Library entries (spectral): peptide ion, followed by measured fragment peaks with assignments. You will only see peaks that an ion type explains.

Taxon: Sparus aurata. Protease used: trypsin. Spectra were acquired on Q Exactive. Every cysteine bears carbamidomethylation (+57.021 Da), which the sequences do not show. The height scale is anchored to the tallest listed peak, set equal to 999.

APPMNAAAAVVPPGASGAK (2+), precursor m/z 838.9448
BEGIN PEAKS
684.36 (999) y8
141.10 (274) a2
129.10 (240) y1-H2O
783.43 (195) y9
169.10 (191) b2
803.42 (181) y18 2+
582.27 (168) b6
147.11 (134) y1
953.53 (125) y11
200.14 (115) y2-H2O
1095.61 (102) y13
1024.57 (100) y12
511.23 (94) b5
130.09 (89) y1-NH3
440.19 (85) internal PPMN
1508.78 (80) y17
201.12 (79) y2-NH3
587.31 (77) y7
724.34 (74) b8
226.12 (72) internal PGA
397.19 (72) b4
275.17 (67) y3
666.35 (63) y8-H2O
266.15 (60) b3
END PEAKS
Estimated probability: 99%

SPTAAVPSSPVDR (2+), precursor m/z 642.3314
BEGIN PEAKS
757.38 (999) y7
428.21 (296) b5
175.12 (245) y1
927.48 (162) y9
856.44 (161) y8
410.20 (134) b5-H2O
157.10 (117) a2
185.09 (117) b2
169.13 (117) internal VP-CO
357.17 (99) b4
339.16 (97) b4-H2O
527.28 (85) b6
998.52 (79) y10
509.27 (69) b6-H2O
400.21 (67) a5
286.14 (66) b3
499.28 (66) a6
1099.56 (65) y11
268.13 (60) b3-H2O
244.13 (58) internal TAA
197.13 (54) internal VP
226.12 (51) internal TAA-H2O
270.14 (49) internal PTA
379.19 (47) y7 2+
341.18 (46) internal PTAA
329.18 (45) a4
258.14 (41) a3
469.24 (41) y4-NH3
173.09 (40) internal TA
181.10 (39) internal PT-H2O
199.11 (35) internal PT
740.35 (35) y7-NH3
155.08 (33) internal TA-H2O
252.13 (32) internal PTA-H2O
END PEAKS
Estimated probability: 99%

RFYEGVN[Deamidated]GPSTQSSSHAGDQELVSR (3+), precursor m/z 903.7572
BEGIN PEAKS
867.39 (999) b7
974.48 (811) y9
897.75 (634) prec-H2O 3+
921.93 (553) y18 2+
752.37 (469) b6
731.40 (424) y6
1111.54 (388) y10
924.42 (308) b8
1372.63 (290) y13
556.28 (227) y10 2+
599.79 (210) y11 2+
1598.70 (188) b15
474.30 (176) y4
1285.60 (169) y12
686.82 (169) y13 2+
1198.56 (148) y11
230.11 (141) internal TQ
1209.55 (141) b11
989.92 (138) b19 2+
596.27 (136) b4
262.15 (131) y2
846.42 (131) y7
790.85 (120) b15-H2O 2+
801.38 (118) y15 2+
724.37 (117) a6
1511.67 (114) b14
1108.50 (112) b10
1337.61 (103) b12
1175.01 (103) b22 2+
859.38 (101) b16-H2O 2+
714.37 (94) y6-NH3
660.30 (93) b12-H2O 2+
END PEAKS
Estimated probability: 99%

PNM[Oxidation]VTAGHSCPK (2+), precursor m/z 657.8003
BEGIN PEAKS
857.39 (999) y8
212.10 (788) b2
359.14 (608) b3
244.16 (593) y2
956.45 (437) y9
625.80 (400) prec-CH4SO 2+
685.31 (382) y6
756.34 (353) y7
129.10 (352) y1-H2O
147.11 (304) y1
491.22 (255) y4
262.08 (241) internal NM[Oxidation]
1039.48 (221) y10-CH4SO
184.11 (175) a2
295.14 (169) b3-CH4SO
101.07 (159) internal AG-CO
628.28 (158) y5
404.19 (148) y3
110.07 (145) imm(H)
458.21 (142) b4
130.09 (139) y1-NH3
442.15 (136) internal GHSC
129.06 (112) internal AG
1153.53 (111) y11-CH4SO
577.27 (105) y11-CH4SO 2+
541.24 (100) b5-H2O
609.27 (100) y11 2+
195.08 (89) b2-NH3
342.11 (88) b3-NH3
END PEAKS
Estimated probability: 99%

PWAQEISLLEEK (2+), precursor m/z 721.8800
BEGIN PEAKS
284.14 (999) b2
256.14 (916) a2
1159.62 (758) y10
129.10 (634) y1-H2O
147.11 (530) y1
159.09 (515) imm(W)
718.40 (349) y6
355.18 (336) b3
258.14 (326) y2-H2O
130.09 (320) y1-NH3
276.15 (239) y2
960.52 (233) y8
387.19 (227) y3-H2O
1088.58 (227) y9
101.07 (221) imm(Q)
518.28 (205) y4
831.48 (205) y7
102.06 (201) imm(E)
199.18 (173) internal LL-CO
201.12 (169) internal IS
1345.70 (164) y11
405.20 (142) y3
215.14 (136) internal EI-CO
483.23 (125) b4
1071.55 (122) y9-NH3
200.10 (112) internal AQ
612.28 (108) b5
243.13 (101) internal EI
329.14 (101) internal AQE
227.17 (98) internal LL
631.36 (92) y5
END PEAKS
Estimated probability: 99%

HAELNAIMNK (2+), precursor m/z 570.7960
BEGIN PEAKS
86.10 (999) imm(L/I)
129.10 (769) y1-H2O
110.07 (744) imm(H)
84.08 (603) imm(K-NH3)
147.11 (418) y1
84.04 (301) imm(E-H2O)
636.31 (281) b6
209.10 (265) b2
130.09 (257) y1-NH3
261.15 (245) y2
102.05 (198) imm(E)
87.06 (175) imm(N)
392.19 (171) y3
104.05 (152) imm(M)
749.39 (139) b7
181.11 (134) a2
244.13 (85) y2-NH3
565.27 (84) b5
1003.52 (83) y9
561.78 (71) prec-H2O 2+
338.14 (64) b3
932.48 (59) y8
320.13 (57) b3-H2O
END PEAKS
Estimated probability: 99%